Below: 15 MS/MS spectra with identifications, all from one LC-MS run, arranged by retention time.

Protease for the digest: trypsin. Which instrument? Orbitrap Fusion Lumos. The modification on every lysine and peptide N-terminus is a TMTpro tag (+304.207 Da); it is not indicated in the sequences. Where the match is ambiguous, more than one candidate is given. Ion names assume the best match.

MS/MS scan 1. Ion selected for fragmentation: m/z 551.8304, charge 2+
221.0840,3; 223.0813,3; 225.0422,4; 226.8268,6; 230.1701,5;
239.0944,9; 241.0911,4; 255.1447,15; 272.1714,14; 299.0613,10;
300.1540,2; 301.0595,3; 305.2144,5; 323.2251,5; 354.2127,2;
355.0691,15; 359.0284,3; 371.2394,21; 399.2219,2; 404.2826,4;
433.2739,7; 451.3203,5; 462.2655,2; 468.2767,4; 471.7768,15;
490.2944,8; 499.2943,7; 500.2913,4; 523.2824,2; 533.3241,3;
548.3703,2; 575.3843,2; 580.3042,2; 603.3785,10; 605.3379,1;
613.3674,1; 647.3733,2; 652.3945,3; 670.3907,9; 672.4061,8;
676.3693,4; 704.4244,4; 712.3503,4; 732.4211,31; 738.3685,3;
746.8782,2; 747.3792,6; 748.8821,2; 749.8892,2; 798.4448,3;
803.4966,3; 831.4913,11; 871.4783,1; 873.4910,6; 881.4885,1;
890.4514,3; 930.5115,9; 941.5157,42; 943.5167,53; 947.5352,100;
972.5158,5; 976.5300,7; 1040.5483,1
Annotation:
* 272.1714 = y2
* 371.2394 = y3
* 613.3674 = y5
* 670.3907 = y6
* 433.2739 = b1
* 490.2944 = b2
* 603.3785 = b3
* 732.4211 = b4
* 831.4913 = b5
* 255.1447 = y2-NH3
* 354.2127 = y3-NH3
* 575.3843 = a3
* 704.4244 = a4
* 803.4966 = a5
* 300.1540 = int. GIE
* 399.2219 = int. GIEV
* 305.2144 = whole tag
Proposed sequence: QGIEVPR
P(correct): 0.95
Also possible: -
Intensity explained: 27%
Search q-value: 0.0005
Precursor neutral mass: 1101.646 Da

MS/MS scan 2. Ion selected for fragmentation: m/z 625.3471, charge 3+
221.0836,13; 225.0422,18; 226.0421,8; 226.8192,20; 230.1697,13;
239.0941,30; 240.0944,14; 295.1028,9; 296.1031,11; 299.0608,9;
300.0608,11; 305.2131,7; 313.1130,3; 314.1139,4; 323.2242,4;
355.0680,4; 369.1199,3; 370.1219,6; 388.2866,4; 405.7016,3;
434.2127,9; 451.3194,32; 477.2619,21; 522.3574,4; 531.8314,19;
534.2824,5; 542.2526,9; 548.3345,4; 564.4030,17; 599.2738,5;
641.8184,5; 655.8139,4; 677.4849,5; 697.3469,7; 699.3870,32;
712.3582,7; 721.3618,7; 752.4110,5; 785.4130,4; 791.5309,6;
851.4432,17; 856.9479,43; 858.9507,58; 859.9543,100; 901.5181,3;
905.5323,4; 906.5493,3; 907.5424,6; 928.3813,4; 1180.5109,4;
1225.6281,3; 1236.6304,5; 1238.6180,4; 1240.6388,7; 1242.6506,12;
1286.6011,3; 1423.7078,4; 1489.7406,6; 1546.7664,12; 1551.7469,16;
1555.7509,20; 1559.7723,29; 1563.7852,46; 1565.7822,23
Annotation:
* 451.3194 = y1
* 564.4030 = y2
* 677.4849 = y3
* 791.5309 = y4
* 906.5493 = y5
* 531.8314 = y6^2
* 699.3870 = y9^2
* 477.2619 = b2
* 534.2824 = b3
* 697.3469 = b4
* 542.2526 = b7^2
* 599.2738 = b8^2
* 655.8139 = b9^2
* 1423.7078 = b10
* 712.3582 = b10^2
* 1180.5109 = b8-NH3
* 305.2131 = whole tag
Proposed sequence: GDGYDRDNLLK
P(correct): 0.99
Also possible: -
Intensity explained: 23%
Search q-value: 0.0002
Precursor neutral mass: 1873.019 Da

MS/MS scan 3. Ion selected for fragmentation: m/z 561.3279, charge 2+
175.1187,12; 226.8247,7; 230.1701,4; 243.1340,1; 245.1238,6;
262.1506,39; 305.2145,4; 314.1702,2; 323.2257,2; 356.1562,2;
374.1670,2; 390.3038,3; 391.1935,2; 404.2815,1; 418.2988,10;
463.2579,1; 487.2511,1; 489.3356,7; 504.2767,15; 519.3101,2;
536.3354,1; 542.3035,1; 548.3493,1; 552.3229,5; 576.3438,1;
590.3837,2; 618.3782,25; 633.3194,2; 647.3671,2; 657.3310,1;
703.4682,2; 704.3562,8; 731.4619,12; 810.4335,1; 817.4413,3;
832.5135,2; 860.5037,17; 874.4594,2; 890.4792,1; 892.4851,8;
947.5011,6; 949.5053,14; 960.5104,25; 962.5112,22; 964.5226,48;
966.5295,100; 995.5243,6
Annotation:
* 175.1187 = y1
* 262.1506 = y2
* 391.1935 = y3
* 504.2767 = y4
* 633.3194 = y5
* 704.3562 = y6
* 418.2988 = b1
* 489.3356 = b2
* 618.3782 = b3
* 731.4619 = b4
* 860.5037 = b5
* 245.1238 = y2-NH3
* 374.1670 = y3-NH3
* 487.2511 = y4-NH3
* 390.3038 = a1
* 590.3837 = a3
* 703.4682 = a4
* 832.5135 = a5
* 552.3229 = precursor-H2O^2
* 314.1702 = int. AEL
* 305.2145 = whole tag
Proposed sequence: LAELESR
P(correct): 0.99
Also possible: -
Intensity explained: 40%
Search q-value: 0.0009
Precursor neutral mass: 1120.641 Da

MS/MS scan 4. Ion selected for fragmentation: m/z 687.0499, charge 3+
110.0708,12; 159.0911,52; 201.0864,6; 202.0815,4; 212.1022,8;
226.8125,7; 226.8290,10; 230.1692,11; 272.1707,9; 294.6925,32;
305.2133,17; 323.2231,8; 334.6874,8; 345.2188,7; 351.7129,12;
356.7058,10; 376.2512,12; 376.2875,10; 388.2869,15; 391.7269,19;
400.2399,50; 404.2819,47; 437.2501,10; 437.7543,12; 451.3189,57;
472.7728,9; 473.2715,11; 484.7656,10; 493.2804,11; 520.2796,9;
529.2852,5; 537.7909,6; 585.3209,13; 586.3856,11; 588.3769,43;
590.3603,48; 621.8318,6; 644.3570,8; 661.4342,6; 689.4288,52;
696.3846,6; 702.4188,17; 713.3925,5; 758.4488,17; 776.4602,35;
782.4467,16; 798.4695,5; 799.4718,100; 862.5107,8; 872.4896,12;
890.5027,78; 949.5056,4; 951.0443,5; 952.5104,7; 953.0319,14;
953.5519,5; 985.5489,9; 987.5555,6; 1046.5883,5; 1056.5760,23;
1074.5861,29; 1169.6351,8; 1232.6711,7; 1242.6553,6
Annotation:
* 451.3189 = y1
* 588.3769 = y2
* 294.6925 = y2^2
* 702.4188 = y3
* 351.7129 = y3^2
* 799.4718 = y4
* 400.2399 = y4^2
* 985.5489 = y5
* 493.2804 = y5^2
* 1169.6351 = y7
* 585.3209 = y7^2
* 404.2819 = b1
* 590.3603 = b2
* 689.4288 = b3
* 776.4602 = b4
* 890.5027 = b5
* 987.5555 = b6
* 1074.5861 = b7
* 782.4467 = y4-NH3
* 391.7269 = y4-NH3^2
* 484.7656 = y5-NH3^2
* 758.4488 = b4-H2O
* 872.4896 = b5-H2O
* 1056.5760 = b7-H2O
* 1242.6553 = b8-H2O
* 376.2875 = a1
* 661.4342 = a3
* 862.5107 = a5
* 1046.5883 = a7
* 202.0815 = int. SN
* 212.1022 = int. NP
* 110.0708 = imm H
* 159.0911 = imm W
* 305.2133 = whole tag
Proposed sequence: VWVSNPSWPNHK
P(correct): 0.99
Also possible: -
Intensity explained: 78%
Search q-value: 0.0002
Precursor neutral mass: 2058.128 Da

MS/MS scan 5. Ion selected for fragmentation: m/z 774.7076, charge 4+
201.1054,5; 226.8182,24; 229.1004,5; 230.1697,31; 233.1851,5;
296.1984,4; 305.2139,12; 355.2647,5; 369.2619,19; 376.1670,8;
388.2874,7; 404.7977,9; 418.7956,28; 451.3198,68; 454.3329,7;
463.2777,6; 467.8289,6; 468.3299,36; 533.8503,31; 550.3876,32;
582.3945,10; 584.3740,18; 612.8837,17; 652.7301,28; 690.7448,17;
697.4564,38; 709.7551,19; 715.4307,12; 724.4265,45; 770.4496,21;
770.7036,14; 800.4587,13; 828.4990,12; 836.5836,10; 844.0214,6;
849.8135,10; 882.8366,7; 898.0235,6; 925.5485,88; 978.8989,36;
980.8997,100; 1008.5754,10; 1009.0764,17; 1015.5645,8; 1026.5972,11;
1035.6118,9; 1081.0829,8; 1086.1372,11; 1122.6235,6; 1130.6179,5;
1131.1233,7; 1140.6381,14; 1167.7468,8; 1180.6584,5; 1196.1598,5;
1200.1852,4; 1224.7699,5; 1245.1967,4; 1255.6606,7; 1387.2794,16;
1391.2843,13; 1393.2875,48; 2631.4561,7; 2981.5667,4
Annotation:
* 451.3198 = y1
* 550.3876 = y2
* 697.4564 = y3
* 828.4990 = y4
* 925.5485 = y5
* 463.2777 = y5^2
* 1026.5972 = y6
* 1140.6381 = y7
* 1255.6606 = y8
* 1015.5645 = y13^2
* 1081.0829 = y14^2
* 1130.6179 = y15^2
* 369.2619 = b1^2
* 836.5836 = b2
* 418.7956 = b2^2
* 468.3299 = b3^2
* 533.8503 = b4^2
* 1167.7468 = b5
* 584.3740 = b5^2
* 1224.7699 = b6
* 612.8837 = b6^2
* 652.7301 = b10^3
* 1035.6118 = b11^2
* 690.7448 = b11^3
* 1086.1372 = b12^2
* 724.4265 = b12^3
* 1200.1852 = b14^2
* 800.4587 = b14^3
* 1122.6235 = y7-H2O
* 770.4496 = precursor-NH3^4
* 201.1054 = int. PM-CO
* 229.1004 = int. PM
* 376.1670 = int. PMF
* 305.2139 = whole tag
* 770.7036 = precursor-NH3^4+i
* 1131.1233 = y15^2+i
Proposed sequence: KVVMTGPSKDNTPMFVK
P(correct): 0.99
Also possible: -
Intensity explained: 61%
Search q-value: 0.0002
Precursor neutral mass: 3094.801 Da

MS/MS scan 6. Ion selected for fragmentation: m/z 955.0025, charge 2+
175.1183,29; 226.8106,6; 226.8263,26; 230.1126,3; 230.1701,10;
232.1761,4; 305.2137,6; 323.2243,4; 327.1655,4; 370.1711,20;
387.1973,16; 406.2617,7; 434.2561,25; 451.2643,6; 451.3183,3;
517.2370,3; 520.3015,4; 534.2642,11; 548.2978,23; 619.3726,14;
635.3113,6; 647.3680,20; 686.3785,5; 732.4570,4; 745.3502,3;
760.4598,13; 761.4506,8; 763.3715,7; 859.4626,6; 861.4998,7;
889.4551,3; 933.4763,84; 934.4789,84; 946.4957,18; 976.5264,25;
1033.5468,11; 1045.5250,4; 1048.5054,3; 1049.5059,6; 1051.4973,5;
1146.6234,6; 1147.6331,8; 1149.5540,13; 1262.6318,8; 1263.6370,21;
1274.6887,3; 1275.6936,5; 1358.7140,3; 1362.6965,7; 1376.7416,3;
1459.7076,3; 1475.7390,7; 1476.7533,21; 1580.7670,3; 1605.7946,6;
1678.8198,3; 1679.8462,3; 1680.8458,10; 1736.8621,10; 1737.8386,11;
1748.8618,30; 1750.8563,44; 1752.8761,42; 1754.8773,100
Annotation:
* 175.1183 = y1
* 387.1973 = y3
* 534.2642 = y4
* 635.3113 = y5
* 763.3715 = y6
* 933.4763 = y8
* 1048.5054 = y9
* 1149.5540 = y10
* 1262.6318 = y11
* 1475.7390 = y13
* 434.2561 = b1
* 548.2978 = b2
* 647.3680 = b3
* 760.4598 = b4
* 861.4998 = b5
* 976.5264 = b6
* 1033.5468 = b7
* 1146.6234 = b8
* 1274.6887 = b9
* 370.1711 = y3-NH3
* 517.2370 = y4-NH3
* 1358.7140 = b10-NH3
* 406.2617 = a1
* 520.3015 = a2
* 619.3726 = a3
* 732.4570 = a4
* 946.4957 = precursor-NH3^2
* 230.1126 = int. QT
* 305.2137 = whole tag
* 934.4789 = y8+i
* 1147.6331 = b8+i
* 1275.6936 = b9+i
Proposed sequence: ENVLTDGIQTFPDR
P(correct): 0.99
Also possible: -
Intensity explained: 54%
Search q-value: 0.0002
Precursor neutral mass: 1907.990 Da

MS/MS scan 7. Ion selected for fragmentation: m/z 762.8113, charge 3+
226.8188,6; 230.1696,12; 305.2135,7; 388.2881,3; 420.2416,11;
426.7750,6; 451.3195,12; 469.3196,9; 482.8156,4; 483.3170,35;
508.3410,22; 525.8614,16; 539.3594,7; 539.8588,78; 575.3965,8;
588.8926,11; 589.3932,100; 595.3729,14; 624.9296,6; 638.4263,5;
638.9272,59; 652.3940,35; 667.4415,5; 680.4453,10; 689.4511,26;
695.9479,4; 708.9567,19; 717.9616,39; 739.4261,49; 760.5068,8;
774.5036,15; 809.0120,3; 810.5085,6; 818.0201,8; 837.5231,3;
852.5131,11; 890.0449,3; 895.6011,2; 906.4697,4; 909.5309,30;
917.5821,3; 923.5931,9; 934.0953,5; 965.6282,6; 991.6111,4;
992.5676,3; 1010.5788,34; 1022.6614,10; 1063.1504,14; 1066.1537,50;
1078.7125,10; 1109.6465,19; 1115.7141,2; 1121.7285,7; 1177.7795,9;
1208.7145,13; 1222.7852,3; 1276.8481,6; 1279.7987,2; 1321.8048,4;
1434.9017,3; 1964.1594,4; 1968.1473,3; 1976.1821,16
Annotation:
* 451.3195 = y1
* 508.3410 = y2
* 595.3729 = y3
* 652.3940 = y4
* 739.4261 = y5
* 852.5131 = y6
* 909.5309 = y7
* 1010.5788 = y8
* 1109.6465 = y9
* 1208.7145 = y10
* 1321.8048 = y11
* 934.0953 = y13^2
* 420.2416 = b1
* 426.7750 = b2^2
* 965.6282 = b3
* 483.3170 = b3^2
* 1078.7125 = b4
* 539.8588 = b4^2
* 1177.7795 = b5
* 589.3932 = b5^2
* 1276.8481 = b6
* 638.9272 = b6^2
* 689.4511 = b7^2
* 717.9616 = b8^2
* 774.5036 = b9^2
* 818.0201 = b10^2
* 890.0449 = b12^2
* 992.5676 = y8-H2O
* 680.4453 = b7-H2O^2
* 708.9567 = b8-H2O^2
* 809.0120 = b10-H2O^2
* 837.5231 = b11-H2O^2
* 305.2135 = whole tag
Proposed sequence: DKLIVVTGLSGSGK
P(correct): 0.99
Also possible: -
Intensity explained: 74%
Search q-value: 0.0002
Precursor neutral mass: 2285.412 Da

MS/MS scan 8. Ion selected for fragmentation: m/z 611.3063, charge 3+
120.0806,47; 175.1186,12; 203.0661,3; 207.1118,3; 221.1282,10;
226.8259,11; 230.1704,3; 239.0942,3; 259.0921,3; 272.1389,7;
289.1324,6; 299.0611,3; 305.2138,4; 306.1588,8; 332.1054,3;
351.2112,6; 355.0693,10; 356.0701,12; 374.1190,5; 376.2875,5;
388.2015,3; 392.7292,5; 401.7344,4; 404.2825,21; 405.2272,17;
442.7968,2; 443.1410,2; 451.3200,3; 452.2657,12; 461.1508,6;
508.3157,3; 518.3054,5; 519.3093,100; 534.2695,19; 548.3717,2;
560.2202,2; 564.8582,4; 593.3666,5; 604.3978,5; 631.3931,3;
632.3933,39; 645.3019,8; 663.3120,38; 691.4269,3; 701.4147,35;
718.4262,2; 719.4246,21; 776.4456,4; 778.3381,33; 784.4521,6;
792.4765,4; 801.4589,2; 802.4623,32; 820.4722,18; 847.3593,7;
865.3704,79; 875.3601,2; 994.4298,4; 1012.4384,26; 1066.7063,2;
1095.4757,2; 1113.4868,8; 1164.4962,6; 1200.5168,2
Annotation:
* 175.1186 = y1
* 306.1588 = y2
* 405.2272 = y3
* 534.2695 = y4
* 663.3120 = y5
* 778.3381 = y6
* 865.3704 = y7
* 1012.4384 = y8
* 1113.4868 = y9
* 1200.5168 = y10
* 404.2825 = b1
* 519.3093 = b2
* 632.3933 = b3
* 719.4246 = b4
* 820.4722 = b5
* 289.1324 = y2-NH3
* 388.2015 = y3-NH3
* 645.3019 = y5-H2O
* 847.3593 = y7-H2O
* 994.4298 = y8-H2O
* 1095.4757 = y9-H2O
* 701.4147 = b4-H2O
* 802.4623 = b5-H2O
* 376.2875 = a1
* 604.3978 = a3
* 691.4269 = a4
* 792.4765 = a5
* 203.0661 = int. SD
* 259.0921 = int. EE
* 332.1054 = int. SDE
* 374.1190 = int. DEE
* 461.1508 = int. SDEE
* 120.0806 = imm F
* 305.2138 = whole tag
Proposed sequence: VDLSTFSDEEVMR
P(correct): 0.99
Also possible: -
Intensity explained: 81%
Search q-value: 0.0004
Precursor neutral mass: 1830.897 Da

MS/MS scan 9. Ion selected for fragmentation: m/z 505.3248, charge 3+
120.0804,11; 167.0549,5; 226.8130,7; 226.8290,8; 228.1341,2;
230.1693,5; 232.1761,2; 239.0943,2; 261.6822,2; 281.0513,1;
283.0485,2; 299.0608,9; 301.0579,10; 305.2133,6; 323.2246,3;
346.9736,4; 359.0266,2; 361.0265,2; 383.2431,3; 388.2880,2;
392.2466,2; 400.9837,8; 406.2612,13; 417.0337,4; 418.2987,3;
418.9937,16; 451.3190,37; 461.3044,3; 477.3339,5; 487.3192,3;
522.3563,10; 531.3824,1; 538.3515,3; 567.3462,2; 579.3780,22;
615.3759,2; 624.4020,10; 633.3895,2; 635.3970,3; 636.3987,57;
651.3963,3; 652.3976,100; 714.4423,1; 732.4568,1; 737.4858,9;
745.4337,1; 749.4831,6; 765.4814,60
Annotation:
* 451.3190 = y1
* 522.3563 = y2
* 261.6822 = y2^2
* 579.3780 = y3
* 636.3987 = y4
* 749.4831 = y5
* 406.2612 = b1
* 652.3976 = b3
* 765.4814 = b4
* 732.4568 = y5-NH3
* 487.3192 = b2-H2O
* 477.3339 = a2
* 624.4020 = a3
* 737.4858 = a4
* 228.1341 = int. IGG
* 120.0804 = imm F
* 305.2133 = whole tag
Proposed sequence: TVFLIGGAK
P(correct): 0.99
Also possible: -
Intensity explained: 75%
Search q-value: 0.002
Precursor neutral mass: 1512.953 Da

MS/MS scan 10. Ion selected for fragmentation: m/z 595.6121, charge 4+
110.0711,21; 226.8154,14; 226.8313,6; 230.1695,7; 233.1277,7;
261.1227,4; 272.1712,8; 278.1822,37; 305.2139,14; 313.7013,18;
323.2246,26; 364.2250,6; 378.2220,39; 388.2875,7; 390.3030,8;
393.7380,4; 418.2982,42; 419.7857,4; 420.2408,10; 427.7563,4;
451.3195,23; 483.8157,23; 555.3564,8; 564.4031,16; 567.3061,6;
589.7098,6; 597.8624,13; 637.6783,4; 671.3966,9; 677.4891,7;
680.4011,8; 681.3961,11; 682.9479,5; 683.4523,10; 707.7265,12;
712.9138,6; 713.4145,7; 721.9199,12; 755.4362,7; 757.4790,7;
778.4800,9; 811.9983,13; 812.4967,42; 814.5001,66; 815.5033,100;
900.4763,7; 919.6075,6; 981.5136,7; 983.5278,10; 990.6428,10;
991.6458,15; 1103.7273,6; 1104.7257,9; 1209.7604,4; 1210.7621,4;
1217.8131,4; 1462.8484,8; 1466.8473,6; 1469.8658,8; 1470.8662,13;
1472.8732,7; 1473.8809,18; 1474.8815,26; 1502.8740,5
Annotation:
* 451.3195 = y1
* 564.4031 = y2
* 677.4891 = y3
* 419.7857 = b2^2
* 483.8157 = b3^2
* 597.8624 = b5^2
* 671.3966 = b6^2
* 721.9199 = b7^2
* 712.9138 = b7-H2O^2
* 305.2139 = whole tag
* 713.4145 = b7-H2O^2+i
Proposed sequence: TKQPMFTPYLIK
P(correct): 0.90
Also possible: -
Intensity explained: 15%
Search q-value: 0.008
Precursor neutral mass: 2378.419 Da

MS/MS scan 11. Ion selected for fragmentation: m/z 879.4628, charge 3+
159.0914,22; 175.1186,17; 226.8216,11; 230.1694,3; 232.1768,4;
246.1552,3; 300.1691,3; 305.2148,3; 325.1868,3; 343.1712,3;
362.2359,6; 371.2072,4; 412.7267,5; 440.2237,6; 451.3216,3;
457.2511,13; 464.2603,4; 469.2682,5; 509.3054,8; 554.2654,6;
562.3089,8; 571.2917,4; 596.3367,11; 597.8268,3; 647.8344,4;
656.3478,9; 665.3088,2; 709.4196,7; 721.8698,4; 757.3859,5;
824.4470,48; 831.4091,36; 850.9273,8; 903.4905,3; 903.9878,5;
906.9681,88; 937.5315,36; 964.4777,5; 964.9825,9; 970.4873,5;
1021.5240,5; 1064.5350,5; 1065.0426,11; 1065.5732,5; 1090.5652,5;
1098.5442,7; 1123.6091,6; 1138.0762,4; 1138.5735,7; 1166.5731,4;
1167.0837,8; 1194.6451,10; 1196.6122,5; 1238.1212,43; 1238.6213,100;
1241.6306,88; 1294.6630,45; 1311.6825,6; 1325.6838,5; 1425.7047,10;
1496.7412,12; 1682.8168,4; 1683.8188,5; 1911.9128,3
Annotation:
* 175.1186 = y1
* 246.1552 = y2
* 457.2511 = y4
* 571.2917 = y5
* 831.4091 = y7
* 1311.6825 = y11
* 656.3478 = y11^2
* 721.8698 = y12^2
* 757.3859 = y13^2
* 906.9681 = y15^2
* 964.4777 = y16^2
* 1064.5350 = y18^2
* 1138.0762 = y19^2
* 362.2359 = b1
* 509.3054 = b2
* 596.3367 = b3
* 709.4196 = b4
* 824.4470 = b5
* 937.5315 = b6
* 1123.6091 = b7
* 1194.6451 = b8
* 1325.6838 = b9
* 903.4905 = b13^2
* 1090.5652 = b16^2
* 343.1712 = y3-NH3
* 440.2237 = y4-NH3
* 554.2654 = y5-NH3
* 970.4873 = y8-NH3
* 1098.5442 = y9-NH3
* 1294.6630 = y11-NH3
* 647.8344 = y11-NH3^2
* 1425.7047 = y12-NH3
* 1496.7412 = y13-NH3
* 1682.8168 = y14-NH3
* 300.1691 = int. LW
* 325.1868 = int. PVQ
* 371.2072 = int. LWA
* 159.0914 = imm W
* 305.2148 = whole tag
* 903.9878 = b13^2+i
* 964.9825 = y16^2+i
* 1065.0426 = y18^2+i
* 1138.5735 = y19^2+i
* 1683.8188 = y14-NH3+i
Proposed sequence: GFSIDLWAMPVQRPYNPNAR
P(correct): 0.99
Also possible: -
Intensity explained: 62%
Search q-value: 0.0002
Precursor neutral mass: 2635.367 Da

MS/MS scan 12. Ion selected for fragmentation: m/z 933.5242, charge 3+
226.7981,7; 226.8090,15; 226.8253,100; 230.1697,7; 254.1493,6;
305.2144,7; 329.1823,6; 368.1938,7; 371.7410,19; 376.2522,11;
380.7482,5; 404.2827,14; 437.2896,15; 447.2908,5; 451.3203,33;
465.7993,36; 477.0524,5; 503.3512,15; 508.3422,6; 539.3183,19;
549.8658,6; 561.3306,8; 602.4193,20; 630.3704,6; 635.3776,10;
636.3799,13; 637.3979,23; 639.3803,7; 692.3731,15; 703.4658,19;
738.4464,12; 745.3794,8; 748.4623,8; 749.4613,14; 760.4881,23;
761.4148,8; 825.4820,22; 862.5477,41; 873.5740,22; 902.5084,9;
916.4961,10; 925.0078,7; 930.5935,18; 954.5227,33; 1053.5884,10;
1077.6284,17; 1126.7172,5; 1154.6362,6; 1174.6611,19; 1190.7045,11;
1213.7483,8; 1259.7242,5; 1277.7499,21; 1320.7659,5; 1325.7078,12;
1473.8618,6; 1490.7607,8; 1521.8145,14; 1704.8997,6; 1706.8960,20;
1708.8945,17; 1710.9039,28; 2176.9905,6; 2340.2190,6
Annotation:
* 451.3203 = y1
* 637.3979 = y2
* 738.4464 = y3
* 825.4820 = y4
* 954.5227 = y5
* 1053.5884 = y6
* 1154.6362 = y7
* 1325.7078 = y9
* 1521.8145 = y11
* 761.4148 = y11^2
* 404.2827 = b1
* 503.3512 = b2
* 602.4193 = b3
* 703.4658 = b4
* 760.4881 = b5
* 873.5740 = b6
* 930.5935 = b7
* 1077.6284 = b8
* 1190.7045 = b9
* 1277.7499 = b10
* 1473.8618 = b12
* 1704.8997 = y13-NH3
* 1126.7172 = b9-CH4SO
* 1213.7483 = b10-CH4SO
* 1259.7242 = b10-H2O
* 254.1493 = int. PVG
* 329.1823 = int. TGLG
* 368.1938 = int. PVGN
* 305.2144 = whole tag
Proposed sequence: VVVTGLGM[+15.9949]LSPVGNTVESTWK
P(correct): 0.99
Also possible: -
Intensity explained: 44%
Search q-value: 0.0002
Precursor neutral mass: 2797.551 Da

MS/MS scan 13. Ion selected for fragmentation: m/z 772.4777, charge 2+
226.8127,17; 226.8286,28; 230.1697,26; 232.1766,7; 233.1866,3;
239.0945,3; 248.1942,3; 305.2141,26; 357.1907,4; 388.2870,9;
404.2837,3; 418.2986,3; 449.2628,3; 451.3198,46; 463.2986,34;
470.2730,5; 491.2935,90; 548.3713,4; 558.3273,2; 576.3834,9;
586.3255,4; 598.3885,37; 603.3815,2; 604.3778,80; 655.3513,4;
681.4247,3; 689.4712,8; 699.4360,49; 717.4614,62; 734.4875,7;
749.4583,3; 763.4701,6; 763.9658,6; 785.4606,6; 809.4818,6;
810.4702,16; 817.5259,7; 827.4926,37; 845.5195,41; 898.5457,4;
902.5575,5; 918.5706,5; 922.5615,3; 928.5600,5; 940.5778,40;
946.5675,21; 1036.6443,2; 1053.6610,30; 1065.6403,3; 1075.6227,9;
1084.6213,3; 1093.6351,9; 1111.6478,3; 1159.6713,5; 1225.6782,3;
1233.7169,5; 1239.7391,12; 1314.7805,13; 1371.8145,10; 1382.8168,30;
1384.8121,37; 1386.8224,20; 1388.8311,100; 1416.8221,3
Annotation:
* 451.3198 = y1
* 598.3885 = y2
* 699.4360 = y3
* 827.4926 = y4
* 940.5778 = y5
* 1053.6610 = y6
* 491.2935 = b1
* 604.3778 = b2
* 717.4614 = b3
* 845.5195 = b4
* 946.5675 = b5
* 1093.6351 = b6
* 681.4247 = y3-H2O
* 809.4818 = y4-H2O
* 810.4702 = y4-NH3
* 922.5615 = y5-H2O
* 1036.6443 = y6-NH3
* 928.5600 = b5-H2O
* 1075.6227 = b6-H2O
* 463.2986 = a1
* 576.3834 = a2
* 689.4712 = a3
* 817.5259 = a4
* 918.5706 = a5
* 1065.6403 = a6
* 763.4701 = precursor-H2O^2
* 763.9658 = precursor-NH3^2
* 305.2141 = whole tag
Proposed sequence: WLLQTFK
P(correct): 0.99
Also possible: -
Intensity explained: 64%
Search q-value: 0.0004
Precursor neutral mass: 1542.941 Da

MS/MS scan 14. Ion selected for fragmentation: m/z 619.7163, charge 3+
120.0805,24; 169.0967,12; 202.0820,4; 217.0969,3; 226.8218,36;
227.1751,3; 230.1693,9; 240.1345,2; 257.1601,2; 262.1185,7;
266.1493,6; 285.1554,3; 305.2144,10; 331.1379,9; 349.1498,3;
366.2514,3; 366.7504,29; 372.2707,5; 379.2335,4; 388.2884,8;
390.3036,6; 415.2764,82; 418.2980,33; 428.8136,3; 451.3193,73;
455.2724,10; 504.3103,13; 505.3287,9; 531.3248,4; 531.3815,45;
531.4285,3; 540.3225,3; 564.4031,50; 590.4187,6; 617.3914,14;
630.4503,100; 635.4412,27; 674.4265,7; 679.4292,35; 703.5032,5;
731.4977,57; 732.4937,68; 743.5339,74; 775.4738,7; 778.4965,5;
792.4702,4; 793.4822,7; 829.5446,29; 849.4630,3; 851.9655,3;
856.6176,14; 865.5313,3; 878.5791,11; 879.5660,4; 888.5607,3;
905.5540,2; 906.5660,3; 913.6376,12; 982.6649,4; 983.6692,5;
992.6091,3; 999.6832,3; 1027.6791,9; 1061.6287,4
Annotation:
* 451.3193 = y1
* 564.4031 = y2
* 679.4292 = y3
* 778.4965 = y4
* 865.5313 = y5
* 418.2980 = b1
* 505.3287 = b2
* 731.4977 = b4
* 992.6091 = b6
* 1061.6287 = b7-H2O
* 390.3036 = a1
* 590.4187 = a3
* 703.5032 = a4
* 331.1379 = int. FNS-H2O
* 349.1498 = int. FNS
* 120.0805 = imm F
* 305.2144 = whole tag
Proposed sequence: LSLIFNSVDIK
P(correct): 0.99
Also possible: -
Intensity explained: 32%
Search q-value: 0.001
Precursor neutral mass: 1856.127 Da

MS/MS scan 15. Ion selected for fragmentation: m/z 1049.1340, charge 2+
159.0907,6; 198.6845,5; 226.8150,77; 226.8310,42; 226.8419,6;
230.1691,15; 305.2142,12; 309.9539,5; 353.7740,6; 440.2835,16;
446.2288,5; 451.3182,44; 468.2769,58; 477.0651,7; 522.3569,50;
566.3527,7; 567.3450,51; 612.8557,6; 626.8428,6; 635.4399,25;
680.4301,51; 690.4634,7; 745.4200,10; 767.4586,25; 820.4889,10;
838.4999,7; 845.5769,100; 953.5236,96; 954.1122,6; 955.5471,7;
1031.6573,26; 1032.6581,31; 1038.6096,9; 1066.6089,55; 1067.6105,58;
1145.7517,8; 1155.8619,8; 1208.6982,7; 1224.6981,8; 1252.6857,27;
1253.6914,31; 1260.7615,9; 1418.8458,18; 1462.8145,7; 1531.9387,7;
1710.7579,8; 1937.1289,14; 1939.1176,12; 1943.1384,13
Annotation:
* 451.3182 = y1
* 522.3569 = y2
* 635.4399 = y3
* 845.5769 = y5
* 1031.6573 = y6
* 468.2769 = b1
* 567.3450 = b2
* 680.4301 = b3
* 767.4586 = b4
* 838.4999 = b5
* 953.5236 = b6
* 1066.6089 = b7
* 1252.6857 = b8
* 1462.8145 = b10
* 820.4889 = b5-H2O
* 440.2835 = a1
* 1038.6096 = a7
* 1224.6981 = a8
* 159.0907 = imm W
* 305.2142 = whole tag
* 1032.6581 = y6+i
* 1067.6105 = b7+i
* 1253.6914 = b8+i
Proposed sequence: YVLSADIWPLLAK
P(correct): 0.99
Also possible: -
Intensity explained: 72%
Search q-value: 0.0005
Precursor neutral mass: 2096.253 Da